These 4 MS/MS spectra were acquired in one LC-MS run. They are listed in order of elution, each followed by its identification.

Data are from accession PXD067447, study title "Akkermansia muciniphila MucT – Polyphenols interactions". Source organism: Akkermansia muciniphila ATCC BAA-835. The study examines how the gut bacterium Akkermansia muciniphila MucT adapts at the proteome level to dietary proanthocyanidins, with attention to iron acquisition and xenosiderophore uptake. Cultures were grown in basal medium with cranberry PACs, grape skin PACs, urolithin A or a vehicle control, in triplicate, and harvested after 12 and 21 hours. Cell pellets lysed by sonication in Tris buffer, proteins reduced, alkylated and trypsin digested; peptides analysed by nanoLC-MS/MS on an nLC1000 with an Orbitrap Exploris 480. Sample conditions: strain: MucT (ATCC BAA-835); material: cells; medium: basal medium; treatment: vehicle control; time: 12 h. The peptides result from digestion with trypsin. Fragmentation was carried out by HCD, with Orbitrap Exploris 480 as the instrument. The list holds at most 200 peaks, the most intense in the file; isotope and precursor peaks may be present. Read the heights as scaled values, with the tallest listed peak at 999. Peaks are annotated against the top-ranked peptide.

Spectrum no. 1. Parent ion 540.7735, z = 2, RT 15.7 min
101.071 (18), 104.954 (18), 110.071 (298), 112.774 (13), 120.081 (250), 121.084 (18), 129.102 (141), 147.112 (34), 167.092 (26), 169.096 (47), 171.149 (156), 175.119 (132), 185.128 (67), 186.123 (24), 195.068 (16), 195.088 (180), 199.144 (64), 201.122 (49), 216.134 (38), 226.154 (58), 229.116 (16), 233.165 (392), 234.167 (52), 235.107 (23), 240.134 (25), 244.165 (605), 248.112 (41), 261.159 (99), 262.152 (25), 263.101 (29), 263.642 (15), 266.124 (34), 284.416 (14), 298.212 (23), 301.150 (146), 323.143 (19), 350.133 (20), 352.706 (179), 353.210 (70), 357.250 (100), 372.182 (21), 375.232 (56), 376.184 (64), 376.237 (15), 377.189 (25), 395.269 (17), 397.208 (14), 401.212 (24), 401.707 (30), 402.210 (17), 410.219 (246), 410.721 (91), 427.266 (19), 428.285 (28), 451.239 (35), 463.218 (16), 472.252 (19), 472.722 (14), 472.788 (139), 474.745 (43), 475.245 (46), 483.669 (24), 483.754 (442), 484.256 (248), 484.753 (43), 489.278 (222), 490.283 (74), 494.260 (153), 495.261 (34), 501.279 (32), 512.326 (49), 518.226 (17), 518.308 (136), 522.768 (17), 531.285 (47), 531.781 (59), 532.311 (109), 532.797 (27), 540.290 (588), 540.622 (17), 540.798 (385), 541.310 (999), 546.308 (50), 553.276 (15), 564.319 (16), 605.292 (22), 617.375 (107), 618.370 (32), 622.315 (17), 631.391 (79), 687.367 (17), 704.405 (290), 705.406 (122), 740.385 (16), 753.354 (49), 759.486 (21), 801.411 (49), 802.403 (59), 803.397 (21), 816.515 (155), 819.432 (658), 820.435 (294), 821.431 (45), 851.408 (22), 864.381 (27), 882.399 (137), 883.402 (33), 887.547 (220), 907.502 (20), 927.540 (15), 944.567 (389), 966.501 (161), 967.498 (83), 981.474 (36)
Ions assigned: 147.112 y1 +K; 397.208 y3 +YS; 494.260 y4 +P; 622.315 y5 +Q; 753.354 y6 +M; 882.399 y7 +E; 981.474 y8 +V; 199.144 b2 +VV; 129.102 y1-H2O; 216.134 y2-H2O; 605.292 y5-NH3; 864.381 y7-H2O; 171.149 a2; 101.071 immonium Q; 495.261 y4 isotope; 883.402 y7 isotope
What it could be:
1. VVEMQPYSK (prob. 90%)
Intensity explained: 8% | Bonds covered: 7 of 8 | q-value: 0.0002 | Species: Akkermansia muciniphila | Order not shown by the fragments: Y7-S8
Likely interfering peptide: LFDSKNLSR [z=2] - 175.119 y1; 261.159 b2; 262.152 y2; 375.232 y3; 376.184 b3; 463.218 b4; 489.278 y4; 617.375 y5; 704.405 y6; 819.432 y7; 966.501 y8

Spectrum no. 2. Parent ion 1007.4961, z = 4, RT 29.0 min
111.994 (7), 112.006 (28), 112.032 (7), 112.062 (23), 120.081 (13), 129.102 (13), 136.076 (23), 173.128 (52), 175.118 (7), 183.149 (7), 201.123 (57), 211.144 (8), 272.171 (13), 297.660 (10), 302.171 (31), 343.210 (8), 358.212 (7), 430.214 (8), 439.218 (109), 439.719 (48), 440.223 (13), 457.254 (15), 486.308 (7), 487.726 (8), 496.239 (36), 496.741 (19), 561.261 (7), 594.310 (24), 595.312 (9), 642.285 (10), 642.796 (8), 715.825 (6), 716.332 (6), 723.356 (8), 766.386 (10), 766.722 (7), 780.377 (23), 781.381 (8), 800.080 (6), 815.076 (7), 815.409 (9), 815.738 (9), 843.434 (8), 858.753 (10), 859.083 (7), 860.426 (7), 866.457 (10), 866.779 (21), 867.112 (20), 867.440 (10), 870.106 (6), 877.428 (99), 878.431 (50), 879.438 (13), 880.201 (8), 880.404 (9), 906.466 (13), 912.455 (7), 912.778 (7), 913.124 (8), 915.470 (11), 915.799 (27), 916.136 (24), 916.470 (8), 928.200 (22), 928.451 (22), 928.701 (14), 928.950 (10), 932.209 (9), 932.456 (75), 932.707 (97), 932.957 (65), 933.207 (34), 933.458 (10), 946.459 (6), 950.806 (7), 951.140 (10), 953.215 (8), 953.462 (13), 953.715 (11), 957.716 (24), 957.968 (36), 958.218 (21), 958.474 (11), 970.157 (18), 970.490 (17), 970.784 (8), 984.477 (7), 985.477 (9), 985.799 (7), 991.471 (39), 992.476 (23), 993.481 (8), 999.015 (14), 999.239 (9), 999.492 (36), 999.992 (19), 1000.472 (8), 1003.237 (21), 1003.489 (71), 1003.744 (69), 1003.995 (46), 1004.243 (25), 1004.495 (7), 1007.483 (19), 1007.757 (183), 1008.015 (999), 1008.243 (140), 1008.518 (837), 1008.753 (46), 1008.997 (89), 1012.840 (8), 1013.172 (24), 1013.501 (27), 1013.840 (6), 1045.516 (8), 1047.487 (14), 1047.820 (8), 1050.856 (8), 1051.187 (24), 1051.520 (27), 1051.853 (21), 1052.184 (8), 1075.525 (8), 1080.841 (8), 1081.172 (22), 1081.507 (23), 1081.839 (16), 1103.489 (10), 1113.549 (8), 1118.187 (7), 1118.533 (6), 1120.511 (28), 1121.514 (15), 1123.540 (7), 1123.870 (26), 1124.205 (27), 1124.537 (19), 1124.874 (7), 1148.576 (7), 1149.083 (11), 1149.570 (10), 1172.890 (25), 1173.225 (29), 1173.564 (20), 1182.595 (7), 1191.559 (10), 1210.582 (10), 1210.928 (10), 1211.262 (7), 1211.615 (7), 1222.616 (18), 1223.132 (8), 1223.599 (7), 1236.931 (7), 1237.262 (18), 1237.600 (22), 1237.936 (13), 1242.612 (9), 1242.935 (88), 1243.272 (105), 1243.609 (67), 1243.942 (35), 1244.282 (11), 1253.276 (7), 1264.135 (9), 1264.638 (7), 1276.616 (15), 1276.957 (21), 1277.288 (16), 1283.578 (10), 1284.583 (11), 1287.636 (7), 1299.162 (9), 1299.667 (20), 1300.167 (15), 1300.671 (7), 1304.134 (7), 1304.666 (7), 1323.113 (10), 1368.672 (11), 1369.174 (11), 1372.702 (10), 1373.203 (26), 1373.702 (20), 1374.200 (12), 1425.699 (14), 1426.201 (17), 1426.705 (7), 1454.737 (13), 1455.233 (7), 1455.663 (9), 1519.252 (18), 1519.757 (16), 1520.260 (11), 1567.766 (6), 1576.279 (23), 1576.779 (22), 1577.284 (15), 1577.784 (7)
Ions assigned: 175.118 y1 +R; 272.171 y2 +P; 343.210 y3 +A; 457.254 y4 +N; 594.310 y5 +H; 297.660 y5++; 723.356 y6 +E; 780.377 y7 +G; 877.428 y8 +P; 439.218 y8++; 991.471 y9 +N; 496.239 y9++; 1120.511 y10 +E; 1283.578 y11 +Y; 642.285 y11++; 715.825 y12++ +F; 1080.841 y27+++; 1123.540 y28+++ +K; 1242.612 y31+++ +PLF; 932.209 y31++++; 201.123 b2 +SL; 302.171 b3 +T; 1454.737 b13; 1299.162 b22++; 866.457 b22+++; 1372.702 b23++ +F; 915.470 b23+++; 1012.840 b25+++ +YE; 1050.856 b26+++ +N; 430.214 y8-H2O++; 487.726 y9-NH3++; 1103.489 y10-NH3; 173.128 a2; 1003.237 parent-NH3++++; 358.212 internal PLF; 486.308 internal PLFK; 120.081 immonium F; 136.076 immonium Y; 439.719 y8++ isotope; 440.223 y8++ 2nd isotope; 496.741 y9++ isotope; 595.312 y5 isotope; 716.332 y12++ isotope; 781.381 y7 isotope; 878.431 y8 isotope; 879.438 y8 2nd isotope; 915.799 b23+++ isotope; 916.136 b23+++ 2nd isotope; 916.470 b23+++ 3rd isotope; 992.476 y9 isotope; 993.481 y9 2nd isotope; 1003.489 parent-NH3++++ isotope; 1003.744 parent-NH3++++ 2nd isotope; 1003.995 parent-NH3++++ 3rd isotope; 1013.172 b25+++ isotope; 1013.501 b25+++ 2nd isotope; 1013.840 b25+++ 3rd isotope; 1051.187 b26+++ isotope; 1051.520 b26+++ 2nd isotope; 1051.853 b26+++ 3rd isotope; 1081.172 y27+++ isotope; 1081.507 y27+++ 2nd isotope; 1081.839 y27+++ 3rd isotope; 1121.514 y10 isotope; 1123.870 y28+++ isotope; 1124.205 y28+++ 2nd isotope; 1124.537 y28+++ 3rd isotope; 1284.583 y11 isotope; 1299.667 b22++ isotope; 1300.167 b22++ 2nd isotope; 1300.671 b22++ 3rd isotope; 1373.203 b23++ isotope; 1373.702 b23++ 2nd isotope; 1374.200 b23++ 3rd isotope
What it could be:
1. SLTPLFKTGEHQDFKNRSLYYAFYENPGEHNAPR (prob. 90%)
Intensity explained: 28% | Bonds covered: 17 of 33 | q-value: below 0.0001 | Species: Akkermansia muciniphila | Order not shown by the fragments: S1-L2, P4-F6, T8-D13, F14-A22

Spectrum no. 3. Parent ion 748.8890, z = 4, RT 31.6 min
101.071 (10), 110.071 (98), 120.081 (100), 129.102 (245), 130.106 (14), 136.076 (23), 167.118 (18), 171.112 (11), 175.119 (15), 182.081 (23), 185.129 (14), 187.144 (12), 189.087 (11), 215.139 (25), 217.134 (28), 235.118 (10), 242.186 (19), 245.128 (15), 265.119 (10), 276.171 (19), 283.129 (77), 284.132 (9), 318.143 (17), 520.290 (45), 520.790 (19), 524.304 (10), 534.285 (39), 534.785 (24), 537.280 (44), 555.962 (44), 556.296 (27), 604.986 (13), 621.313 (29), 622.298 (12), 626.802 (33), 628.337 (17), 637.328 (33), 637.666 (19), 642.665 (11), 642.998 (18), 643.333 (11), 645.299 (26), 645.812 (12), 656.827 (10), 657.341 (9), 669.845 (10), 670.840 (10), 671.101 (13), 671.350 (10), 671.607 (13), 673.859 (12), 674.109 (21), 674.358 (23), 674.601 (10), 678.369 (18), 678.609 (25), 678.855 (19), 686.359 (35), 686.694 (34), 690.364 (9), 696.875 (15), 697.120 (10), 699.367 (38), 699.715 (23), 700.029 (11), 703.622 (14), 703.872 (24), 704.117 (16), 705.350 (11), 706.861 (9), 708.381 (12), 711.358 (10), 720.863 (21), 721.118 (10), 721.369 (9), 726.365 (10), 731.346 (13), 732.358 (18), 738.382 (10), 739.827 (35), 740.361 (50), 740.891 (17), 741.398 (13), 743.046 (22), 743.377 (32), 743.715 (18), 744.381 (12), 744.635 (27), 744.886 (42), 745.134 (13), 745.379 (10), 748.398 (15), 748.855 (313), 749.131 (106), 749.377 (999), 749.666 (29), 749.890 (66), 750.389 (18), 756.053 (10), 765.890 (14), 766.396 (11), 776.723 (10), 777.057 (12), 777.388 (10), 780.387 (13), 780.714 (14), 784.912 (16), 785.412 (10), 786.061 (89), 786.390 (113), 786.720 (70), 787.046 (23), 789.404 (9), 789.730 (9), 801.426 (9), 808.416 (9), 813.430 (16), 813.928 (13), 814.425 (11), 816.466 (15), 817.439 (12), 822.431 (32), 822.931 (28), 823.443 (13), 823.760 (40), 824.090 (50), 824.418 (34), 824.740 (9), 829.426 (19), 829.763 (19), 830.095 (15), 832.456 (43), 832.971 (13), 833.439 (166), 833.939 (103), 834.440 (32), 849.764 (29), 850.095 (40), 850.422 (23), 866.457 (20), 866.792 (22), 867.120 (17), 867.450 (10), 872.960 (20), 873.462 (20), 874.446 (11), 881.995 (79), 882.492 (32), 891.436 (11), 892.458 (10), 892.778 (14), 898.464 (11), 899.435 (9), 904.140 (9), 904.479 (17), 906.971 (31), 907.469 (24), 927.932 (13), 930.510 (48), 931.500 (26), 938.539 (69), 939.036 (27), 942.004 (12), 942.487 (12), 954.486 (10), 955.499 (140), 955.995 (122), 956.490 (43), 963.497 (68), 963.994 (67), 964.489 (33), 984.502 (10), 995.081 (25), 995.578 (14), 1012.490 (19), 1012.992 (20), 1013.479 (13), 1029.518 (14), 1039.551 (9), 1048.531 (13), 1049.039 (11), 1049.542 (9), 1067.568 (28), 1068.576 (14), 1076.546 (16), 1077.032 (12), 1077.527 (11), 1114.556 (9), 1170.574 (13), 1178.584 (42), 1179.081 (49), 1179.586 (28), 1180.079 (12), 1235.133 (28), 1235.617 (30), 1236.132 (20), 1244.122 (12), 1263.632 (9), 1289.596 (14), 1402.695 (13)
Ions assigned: 182.081 y1 +Y; 283.129 y2 +T; 524.304 y4 +KI; 963.497 y16++; 642.665 y16+++; 726.365 y18+++ +NH; 849.764 y22+++; 892.458 y23+++ +K; 171.112 b2 +LG; 816.466 b8; 930.510 b9 +N; 1067.568 b10 +H; 534.285 b10++; 984.502 b18++; 1048.531 b19++ +Q; 699.367 b19+++; 743.046 b20+++ +M; 1178.584 b21++ +E; 786.061 b21+++; 1235.133 b22++ +L; 823.760 b22+++; 866.457 b23+++ +K; 904.140 b24+++ +I; 265.119 y2-H2O; 1235.617 y10-NH3; 789.404 y13-NH3++; 954.486 y16-H2O++; 1402.695 y24-H2O++; 833.439 b15-H2O++; 1039.551 b19-H2O++; 744.635 parent-NH3++++; 101.071 immonium Q; 110.071 immonium H; 120.081 immonium F; 136.076 immonium Y; 284.132 y2 isotope; 534.785 b10++ isotope; 642.998 y16+++ isotope; 643.333 y16+++ 2nd isotope; 743.377 b20+++ isotope; 743.715 b20+++ 2nd isotope; 744.886 parent-NH3++++ isotope; 745.134 parent-NH3++++ 2nd isotope; 745.379 parent-NH3++++ 3rd isotope; 786.390 b21+++ isotope; 786.720 b21+++ 2nd isotope; 824.090 b22+++ isotope; 824.418 b22+++ 2nd isotope; 833.939 b15-H2O++ isotope; 834.440 b15-H2O++ 2nd isotope; 850.095 y22+++ isotope; 850.422 y22+++ 2nd isotope; 866.792 b23+++ isotope; 867.120 b23+++ 2nd isotope; 867.450 b23+++ 3rd isotope; 904.479 b24+++ isotope; 963.994 y16++ isotope; 964.489 y16++ 2nd isotope; 1049.039 b19++ isotope; 1049.542 b19++ 2nd isotope; 1068.576 b10 isotope; 1179.081 b21++ isotope; 1179.586 b21++ 2nd isotope; 1180.079 b21++ 3rd isotope
What it could be:
1. LGFKGLAENHPAYERGNIQMELKITY (prob. 90%)
Intensity explained: 33% | Bonds covered: 14 of 25 | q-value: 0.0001 | Species: Akkermansia muciniphila | Order not shown by the fragments: L1-G2, G5-E8, P11-I18

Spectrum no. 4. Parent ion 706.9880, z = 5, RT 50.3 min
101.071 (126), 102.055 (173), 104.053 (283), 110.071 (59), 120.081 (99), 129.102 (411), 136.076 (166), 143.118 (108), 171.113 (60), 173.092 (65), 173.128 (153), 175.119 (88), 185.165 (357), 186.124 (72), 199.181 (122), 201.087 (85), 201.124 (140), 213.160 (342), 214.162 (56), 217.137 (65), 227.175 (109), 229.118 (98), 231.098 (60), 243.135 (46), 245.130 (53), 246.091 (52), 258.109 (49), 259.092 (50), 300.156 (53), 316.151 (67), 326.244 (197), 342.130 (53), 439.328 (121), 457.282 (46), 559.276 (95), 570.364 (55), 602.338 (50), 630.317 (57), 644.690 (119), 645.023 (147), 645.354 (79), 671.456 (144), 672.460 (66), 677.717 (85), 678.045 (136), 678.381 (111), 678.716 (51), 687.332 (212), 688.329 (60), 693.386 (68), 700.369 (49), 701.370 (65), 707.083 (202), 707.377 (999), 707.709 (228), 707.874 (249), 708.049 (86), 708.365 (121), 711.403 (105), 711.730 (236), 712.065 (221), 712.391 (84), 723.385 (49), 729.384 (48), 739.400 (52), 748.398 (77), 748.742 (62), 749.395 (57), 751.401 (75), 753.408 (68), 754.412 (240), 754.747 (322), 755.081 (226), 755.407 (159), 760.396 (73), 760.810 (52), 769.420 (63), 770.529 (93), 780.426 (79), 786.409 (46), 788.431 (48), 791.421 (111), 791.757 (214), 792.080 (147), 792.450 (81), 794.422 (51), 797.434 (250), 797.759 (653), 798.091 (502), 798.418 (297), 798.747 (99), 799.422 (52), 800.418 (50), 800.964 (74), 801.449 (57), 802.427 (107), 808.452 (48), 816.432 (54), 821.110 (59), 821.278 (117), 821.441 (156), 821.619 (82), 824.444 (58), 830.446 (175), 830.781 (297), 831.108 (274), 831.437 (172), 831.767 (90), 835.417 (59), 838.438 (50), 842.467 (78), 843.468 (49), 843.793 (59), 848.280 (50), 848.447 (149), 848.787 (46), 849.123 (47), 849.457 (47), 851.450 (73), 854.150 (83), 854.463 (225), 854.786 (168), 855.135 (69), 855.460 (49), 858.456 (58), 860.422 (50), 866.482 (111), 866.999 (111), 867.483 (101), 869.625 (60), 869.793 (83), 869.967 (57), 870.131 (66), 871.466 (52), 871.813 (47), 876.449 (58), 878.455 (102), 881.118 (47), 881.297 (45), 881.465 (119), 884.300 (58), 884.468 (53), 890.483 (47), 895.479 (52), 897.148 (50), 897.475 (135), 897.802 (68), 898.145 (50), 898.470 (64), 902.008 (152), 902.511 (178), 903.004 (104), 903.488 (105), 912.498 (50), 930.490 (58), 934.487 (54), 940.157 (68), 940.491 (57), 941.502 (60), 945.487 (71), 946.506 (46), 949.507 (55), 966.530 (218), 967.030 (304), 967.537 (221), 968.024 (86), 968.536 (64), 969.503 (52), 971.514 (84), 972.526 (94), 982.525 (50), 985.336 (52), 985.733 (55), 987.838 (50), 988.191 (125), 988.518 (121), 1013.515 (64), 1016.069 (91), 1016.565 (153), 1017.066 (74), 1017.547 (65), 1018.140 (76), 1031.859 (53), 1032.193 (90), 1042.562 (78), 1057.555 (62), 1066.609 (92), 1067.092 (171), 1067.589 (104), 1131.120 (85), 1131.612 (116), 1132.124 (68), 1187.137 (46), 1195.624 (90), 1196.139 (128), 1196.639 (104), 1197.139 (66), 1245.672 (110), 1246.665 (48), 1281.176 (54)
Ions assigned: 175.119 y1 +R; 671.456 y6; 770.529 y7 +V; 800.964 y14++; 866.482 y15++ +M; 902.008 y16++ +A; 966.530 y17++ +E; 644.690 y17+++; 1016.069 y18++ +V; 677.717 y18+++; 1066.609 y19++ +T; 711.403 y19+++; 1131.120 y20++ +E; 754.412 y20+++; 1195.624 y21++ +E; 797.434 y21+++; 830.446 y22+++ +V; 897.148 y24+++ +EA; 987.838 y28+++; 213.160 b2 +VI; 326.244 b3 +I; 439.328 b4 +L; 570.364 b5 +M; 842.467 b9; 971.514 b10 +E; 1042.562 b11 +A; 792.450 y14-NH3++; 1187.137 y21-NH3++; 185.165 a2; 258.109 internal GAE; 300.156 internal EAV; 102.055 immonium E; 104.053 immonium M; 214.162 b2 isotope; 645.023 y17+++ isotope; 645.354 y17+++ 2nd isotope; 672.460 y6 isotope; 754.747 y20+++ isotope; 755.081 y20+++ 2nd isotope; 830.781 y22+++ isotope; 831.108 y22+++ 2nd isotope; 831.437 y22+++ 3rd isotope; 843.468 b9 isotope; 897.475 y24+++ isotope; 897.802 y24+++ 2nd isotope; 902.511 y16++ isotope; 967.030 y17++ isotope; 967.537 y17++ 2nd isotope; 972.526 b10 isotope; 1016.565 y18++ isotope; 1017.066 y18++ 2nd isotope; 1131.612 y20++ isotope; 1132.124 y20++ 2nd isotope
What it could be:
1. VIILMGSGAEAVEETVEAMMTRENAKVGVLKVR (prob. 90%)
Intensity explained: 33% | Bonds covered: 18 of 32 | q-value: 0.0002 | Species: Akkermansia muciniphila | Order not shown by the fragments: V1-I2, G6-A9, M20-K26, G28-V32